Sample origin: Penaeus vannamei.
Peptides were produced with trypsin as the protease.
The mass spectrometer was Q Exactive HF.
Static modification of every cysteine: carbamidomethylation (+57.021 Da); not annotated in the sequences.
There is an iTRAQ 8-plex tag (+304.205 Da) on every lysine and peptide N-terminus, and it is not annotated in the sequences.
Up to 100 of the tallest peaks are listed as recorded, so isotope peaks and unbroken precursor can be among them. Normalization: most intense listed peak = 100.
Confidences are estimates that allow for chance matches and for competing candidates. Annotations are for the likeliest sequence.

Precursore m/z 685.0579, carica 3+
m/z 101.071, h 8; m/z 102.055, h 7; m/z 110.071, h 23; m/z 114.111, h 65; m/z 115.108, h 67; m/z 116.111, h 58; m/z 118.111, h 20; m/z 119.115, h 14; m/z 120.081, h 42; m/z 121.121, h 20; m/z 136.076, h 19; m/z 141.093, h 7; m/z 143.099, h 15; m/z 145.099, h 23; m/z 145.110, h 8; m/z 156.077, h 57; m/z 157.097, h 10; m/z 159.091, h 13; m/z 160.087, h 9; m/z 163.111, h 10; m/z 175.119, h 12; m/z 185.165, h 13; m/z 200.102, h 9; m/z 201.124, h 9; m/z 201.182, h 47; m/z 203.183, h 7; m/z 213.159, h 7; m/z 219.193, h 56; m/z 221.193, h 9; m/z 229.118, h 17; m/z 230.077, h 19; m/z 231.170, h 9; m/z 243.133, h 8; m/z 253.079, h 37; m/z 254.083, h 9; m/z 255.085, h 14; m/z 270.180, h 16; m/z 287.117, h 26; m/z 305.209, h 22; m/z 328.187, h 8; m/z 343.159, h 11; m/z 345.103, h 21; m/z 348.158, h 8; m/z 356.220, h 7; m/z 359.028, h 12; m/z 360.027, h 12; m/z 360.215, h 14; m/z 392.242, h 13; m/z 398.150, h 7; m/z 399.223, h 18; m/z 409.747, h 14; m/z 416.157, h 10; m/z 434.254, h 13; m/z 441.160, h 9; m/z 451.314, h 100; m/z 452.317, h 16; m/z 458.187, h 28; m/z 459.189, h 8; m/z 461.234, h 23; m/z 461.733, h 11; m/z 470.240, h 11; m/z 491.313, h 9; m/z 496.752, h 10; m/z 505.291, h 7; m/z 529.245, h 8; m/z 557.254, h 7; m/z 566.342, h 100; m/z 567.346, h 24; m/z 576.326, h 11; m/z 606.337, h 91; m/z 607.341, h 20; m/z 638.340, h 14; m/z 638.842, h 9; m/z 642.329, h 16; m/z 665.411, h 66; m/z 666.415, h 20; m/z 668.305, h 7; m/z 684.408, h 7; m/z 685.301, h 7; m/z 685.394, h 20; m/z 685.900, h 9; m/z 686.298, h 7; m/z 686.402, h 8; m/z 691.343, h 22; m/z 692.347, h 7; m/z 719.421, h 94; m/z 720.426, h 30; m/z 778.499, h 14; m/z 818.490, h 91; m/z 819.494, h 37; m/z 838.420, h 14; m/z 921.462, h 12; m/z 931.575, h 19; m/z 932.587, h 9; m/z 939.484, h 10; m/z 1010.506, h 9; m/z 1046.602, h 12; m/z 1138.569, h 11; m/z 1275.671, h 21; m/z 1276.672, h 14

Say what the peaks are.
451.31: y1 | 566.34: y2 | 665.41: y3 | 778.50: y4 | 392.24: b1 | 491.31: b2 | 606.34: b3 | 719.42: b4 | 818.49: b5 | 931.58: b6 | 1046.60: b7 | 1275.67: b9 | 328.19: int. VDI | 343.16: int. LDN | 345.10: int. DND | 458.19: int. LDND | 305.21: cleaved tag | 114.11: reporter ion | 115.11: reporter ion | 116.11: reporter ion | 118.11: reporter ion | 119.12: reporter ion | 121.12: reporter ion | 452.32: y1 13C | 459.19: int. LDND 13C | 567.35: y2 13C | 607.34: b3 13C | 666.42: y3 13C | 720.43: b4 13C | 819.49: b5 13C | 1276.67: b9 13C

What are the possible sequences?
SVDIVLDNDLVDK, confident, 99%

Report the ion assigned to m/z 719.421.
The signal at m/z 719.421 corresponds to b4, namely the first 4 residues (SVDI), charge 1+.